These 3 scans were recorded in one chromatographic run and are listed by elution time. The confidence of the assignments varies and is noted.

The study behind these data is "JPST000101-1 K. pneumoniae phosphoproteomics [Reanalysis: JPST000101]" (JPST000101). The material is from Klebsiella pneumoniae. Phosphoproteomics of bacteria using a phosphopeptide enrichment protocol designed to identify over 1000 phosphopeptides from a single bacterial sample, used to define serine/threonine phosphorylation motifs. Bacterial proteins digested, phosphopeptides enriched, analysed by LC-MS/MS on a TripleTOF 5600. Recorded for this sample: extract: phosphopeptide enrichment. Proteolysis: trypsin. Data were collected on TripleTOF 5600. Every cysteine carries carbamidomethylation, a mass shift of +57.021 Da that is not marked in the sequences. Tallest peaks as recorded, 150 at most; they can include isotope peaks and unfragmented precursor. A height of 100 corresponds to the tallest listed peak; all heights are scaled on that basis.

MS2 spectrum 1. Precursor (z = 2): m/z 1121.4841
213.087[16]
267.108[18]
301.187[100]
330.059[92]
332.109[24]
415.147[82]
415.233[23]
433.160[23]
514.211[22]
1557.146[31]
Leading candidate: SDETVSLYQNADDCSAANPGK, 0.60
Neutral mass: 2240.954 Da
Marked peaks:
ion	m/z
y3	301.187
b4-H2O	415.147
b3	332.109
b4	433.160
y4	415.233
b5-H2O	514.211

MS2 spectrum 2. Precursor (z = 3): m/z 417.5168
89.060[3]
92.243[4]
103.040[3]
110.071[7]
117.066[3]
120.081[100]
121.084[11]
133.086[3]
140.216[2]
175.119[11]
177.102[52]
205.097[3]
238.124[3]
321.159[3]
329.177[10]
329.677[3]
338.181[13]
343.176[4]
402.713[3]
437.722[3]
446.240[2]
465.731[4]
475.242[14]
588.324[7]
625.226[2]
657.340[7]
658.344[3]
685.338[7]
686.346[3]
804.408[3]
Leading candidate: GFGSFS[+79.9663]LHYR, 0.99
Elemental formula: C55H76N15O17P; Monoisotopic mass: 1249.5281 Da; Precursor mass error: +0.4 ppm; Intensity explained: 86%; Bonds covered: 5 of 9; Protein: Integration host factor subunit beta (ihfB, A6T704); Neutral mass: 1249.529 Da
Marked peaks:
ion	m/z
F immonium	120.081
a2	177.102
y3	475.242
y2	338.181
y1	175.119
F immonium M+1	121.084
y5-H3PO4(2+)	329.177
H immonium	110.071
y5-H3PO4	657.340
y4	588.324
b2	205.097
y6-H3PO4(2+)	402.713
y5-H3PO4(2+) M+1	329.677
y2-NH3	321.159
y6-H3PO4	804.408
y3(2+)	238.124
y5-H3PO4 M+1	658.344

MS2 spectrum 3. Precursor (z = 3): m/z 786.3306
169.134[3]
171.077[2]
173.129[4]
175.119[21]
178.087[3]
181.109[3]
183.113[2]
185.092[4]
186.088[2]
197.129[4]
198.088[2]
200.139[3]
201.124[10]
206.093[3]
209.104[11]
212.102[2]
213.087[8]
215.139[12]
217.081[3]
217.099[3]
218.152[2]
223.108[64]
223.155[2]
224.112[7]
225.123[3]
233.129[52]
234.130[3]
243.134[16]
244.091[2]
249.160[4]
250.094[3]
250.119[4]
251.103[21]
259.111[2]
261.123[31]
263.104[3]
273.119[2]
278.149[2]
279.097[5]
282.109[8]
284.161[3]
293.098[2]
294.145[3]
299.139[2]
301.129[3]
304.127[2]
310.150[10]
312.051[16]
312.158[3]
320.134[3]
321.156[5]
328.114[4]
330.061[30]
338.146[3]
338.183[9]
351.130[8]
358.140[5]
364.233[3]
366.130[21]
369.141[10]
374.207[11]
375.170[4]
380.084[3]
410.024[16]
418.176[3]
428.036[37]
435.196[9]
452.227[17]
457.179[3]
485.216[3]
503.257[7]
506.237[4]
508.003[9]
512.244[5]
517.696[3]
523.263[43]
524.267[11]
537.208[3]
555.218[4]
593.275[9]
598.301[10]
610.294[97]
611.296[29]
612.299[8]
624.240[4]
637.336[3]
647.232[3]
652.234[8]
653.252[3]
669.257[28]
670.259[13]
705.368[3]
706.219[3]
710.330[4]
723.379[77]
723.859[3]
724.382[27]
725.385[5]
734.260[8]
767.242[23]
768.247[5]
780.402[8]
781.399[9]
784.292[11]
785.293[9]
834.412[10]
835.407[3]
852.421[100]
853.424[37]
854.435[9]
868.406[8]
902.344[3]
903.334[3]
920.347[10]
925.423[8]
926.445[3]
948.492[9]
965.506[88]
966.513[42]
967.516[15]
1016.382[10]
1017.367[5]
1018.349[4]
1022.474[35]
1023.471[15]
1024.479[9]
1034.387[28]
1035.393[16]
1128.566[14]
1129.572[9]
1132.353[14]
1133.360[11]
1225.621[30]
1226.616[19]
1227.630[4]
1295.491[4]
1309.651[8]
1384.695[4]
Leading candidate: SYDPDSS[+79.9663]WNPYLELSANYR, 0.55; or SYDPDS[+79.9663]SWNPYLELSANYR, 0.45
Neutral mass: 2355.970 Da
Marked peaks (first sequence):
ion	m/z
y7	852.421
y5	610.294
y8	965.506
y6	723.379
a2	223.108
internal-PY-CO	233.129
y4	523.263
y8 M+1	966.513
y7 M+1	853.424
internal-PY	261.123
y10	1225.621
y5 M+1	611.296
b9-H3PO4	1034.387
y6 M+1	724.382
internal-PDSS[+79.9663]WN	767.242
b3	366.130
b2	251.103
y1	175.119
y10 M+1	1226.616
y3	452.227
internal-LE	243.134
b9-H3PO4 M+1	1035.393
y8 M+2	967.516
b9	1132.353
y9	1128.566
internal-LE-CO	215.139
b9 M+1	1133.360
y4 M+1	524.267
internal-PYL	374.207
internal-LS	201.124
y7-H2O	834.412
b8-H3PO4	920.347
y2	338.183
y7 M+2	854.435
y9 M+1	1129.572
y3-NH3	435.196
b7-H3PO4	734.260
y5 M+2	612.299
internal-DP	213.087
a2 M+1	224.112
y2-NH3	321.156
internal-PDSS[+79.9663]WN M+1	768.247
internal-YD	279.097
y6 M+2	725.385
internal-DPD	328.114
y10 M+2	1227.630
internal-DP-CO	185.092
y4-NH3	506.237
internal-LS-CO	173.129
y6-H2O	705.368
internal-WN	301.129
b6-H2O	647.232
internal-PY-CO M+1	234.130
internal-LE-H2O	225.123
internal-LS-H2O	183.113
internal-SAN	273.119
internal-AN	186.088
internal-NP	212.102